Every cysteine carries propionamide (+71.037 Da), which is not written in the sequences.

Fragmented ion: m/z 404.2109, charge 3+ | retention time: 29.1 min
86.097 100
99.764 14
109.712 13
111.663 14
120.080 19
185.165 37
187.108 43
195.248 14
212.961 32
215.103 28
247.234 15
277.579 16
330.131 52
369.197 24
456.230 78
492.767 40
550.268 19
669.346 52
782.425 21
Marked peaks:
mz,ion
86.097,immonium L/I
187.108,a2+
215.103,b2+
330.131,b3+
456.230,y4+
669.346,y6+
782.425,y7+
Likeliest peptide: VDDVINVAGH[Oxidation]R
Confidence: 50%
Also possible: none of these (50%)
Precursor neutral mass: 1209.611 Da

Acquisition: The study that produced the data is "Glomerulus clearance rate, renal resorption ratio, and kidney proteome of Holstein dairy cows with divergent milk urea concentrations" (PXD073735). Species sampled: Bos taurus. Kidney cortex and medulla powder was lysed, separated by SDS-PAGE, and each lane cut into 10 slices for in-gel trypsin digestion. Peptides were run on EASY-nLC 1200 C18 nanoLC with a Q Exactive HF Orbitrap; slice data merged per animal. Sample conditions: strain: German Holstein; material: kidney cortex and medulla; medium: total mixed ration, 15% crude protein. Proteins were subjected to digestion with trypsin. Run on Q Exactive HF.